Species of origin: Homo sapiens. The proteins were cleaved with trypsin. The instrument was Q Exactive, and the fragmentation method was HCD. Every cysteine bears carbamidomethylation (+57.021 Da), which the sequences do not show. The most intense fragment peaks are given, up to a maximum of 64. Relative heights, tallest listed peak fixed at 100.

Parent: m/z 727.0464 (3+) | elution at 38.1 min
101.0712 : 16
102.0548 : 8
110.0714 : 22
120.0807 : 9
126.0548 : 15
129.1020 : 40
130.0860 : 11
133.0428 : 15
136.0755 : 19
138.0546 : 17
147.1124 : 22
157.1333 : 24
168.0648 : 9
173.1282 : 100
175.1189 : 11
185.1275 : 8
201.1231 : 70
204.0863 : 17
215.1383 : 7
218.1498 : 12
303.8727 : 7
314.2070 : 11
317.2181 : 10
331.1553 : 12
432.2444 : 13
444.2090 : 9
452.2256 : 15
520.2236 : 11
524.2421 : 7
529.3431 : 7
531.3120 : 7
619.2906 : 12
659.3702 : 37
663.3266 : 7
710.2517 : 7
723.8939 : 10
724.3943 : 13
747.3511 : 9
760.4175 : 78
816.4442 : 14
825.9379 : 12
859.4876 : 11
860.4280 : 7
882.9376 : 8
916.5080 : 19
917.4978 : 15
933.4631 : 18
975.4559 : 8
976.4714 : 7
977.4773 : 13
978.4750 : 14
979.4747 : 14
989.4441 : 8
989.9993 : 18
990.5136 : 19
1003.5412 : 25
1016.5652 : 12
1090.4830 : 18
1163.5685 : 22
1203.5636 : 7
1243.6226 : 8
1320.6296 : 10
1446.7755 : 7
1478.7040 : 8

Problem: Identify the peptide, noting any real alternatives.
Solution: TVLTGTKDTVCSGVTGAVN[Deamidated]VAK
Probability: 99%

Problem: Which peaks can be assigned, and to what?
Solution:
- 173.13: a2+
- 760.42: y8+
- 201.12: b2+
- 129.10: y1-H2O+
- 659.37: y7+
- 1003.54: y11+
- 1163.57: y12+
- 147.11: y1+
- 916.51: y10+
- 933.46: y19++
- 990.00: y20++
- 133.04: Imm-C(cam)
- 917.50: b9+
- 816.44: b8+
- 432.24: y4+
- 218.15: y2+
- 1016.57: b10+
- 130.09: y1-NH3+
- 859.49: y9+
- 314.21: b3+
- 317.22: y3+
- 882.94: y18++
- 1478.70: y15+
- 531.31: y5+
- 215.14: int LT

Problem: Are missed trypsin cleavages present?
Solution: Missed sites: 1, after K7.

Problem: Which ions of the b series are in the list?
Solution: b2, b3, b8, b9 and b10.

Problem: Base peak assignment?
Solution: m/z 173.1282 = a2+; the first 2 residues (TV), charge 1+, minus CO.

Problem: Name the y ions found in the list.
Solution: y1, y2, y3, y4, y5, y7, y8, y9, y10, y11, y12, y15, y18, y19 and y20.